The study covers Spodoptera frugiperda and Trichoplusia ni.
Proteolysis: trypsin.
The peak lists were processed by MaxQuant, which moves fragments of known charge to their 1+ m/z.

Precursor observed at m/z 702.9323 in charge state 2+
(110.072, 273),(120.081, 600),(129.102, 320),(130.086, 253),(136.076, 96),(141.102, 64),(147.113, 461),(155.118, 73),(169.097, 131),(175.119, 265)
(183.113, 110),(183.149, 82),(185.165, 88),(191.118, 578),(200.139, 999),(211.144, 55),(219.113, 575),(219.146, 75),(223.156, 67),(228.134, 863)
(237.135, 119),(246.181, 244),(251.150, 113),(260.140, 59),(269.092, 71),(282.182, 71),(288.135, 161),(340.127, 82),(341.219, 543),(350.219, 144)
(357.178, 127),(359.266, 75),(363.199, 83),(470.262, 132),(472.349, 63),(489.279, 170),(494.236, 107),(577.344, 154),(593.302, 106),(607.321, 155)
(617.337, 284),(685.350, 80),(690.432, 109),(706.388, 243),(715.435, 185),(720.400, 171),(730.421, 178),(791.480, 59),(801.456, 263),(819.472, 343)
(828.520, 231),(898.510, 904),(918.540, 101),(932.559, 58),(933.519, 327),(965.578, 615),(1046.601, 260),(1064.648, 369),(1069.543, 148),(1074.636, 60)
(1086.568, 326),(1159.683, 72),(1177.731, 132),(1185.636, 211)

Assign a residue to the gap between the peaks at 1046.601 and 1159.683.
For a gap of 113.082, the match is leucine or isoleucine (L/I), with residue mass 113.084.

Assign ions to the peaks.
{"147.113": "y1", "246.181": "y2", "359.266": "y3", "472.349": "y4", "715.435": "y6", "828.520": "y7", "965.578": "y8", "1064.648": "y9", "1177.731": "y10", "228.134": "b2", "341.219": "b3", "577.344": "b5", "690.432": "b6", "933.519": "b8", "1046.601": "b9", "1159.683": "b10", "129.102": "y1-H2O", "130.086": "y1-NH3", "200.139": "a2", "223.156": "int HI-CO", "237.135": "int VH", "251.150": "int HI", "350.219": "int IVH", "357.178": "int INE", "470.262": "int INEL", "494.236": "int HINE", "110.072": "immonium H"}

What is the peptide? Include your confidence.
NLIVHINELLVK
Match probability: 0.99
Alternatives: none found

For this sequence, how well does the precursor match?
Referenced to the computed m/z of 702.9323, the error is 0.0 ppm.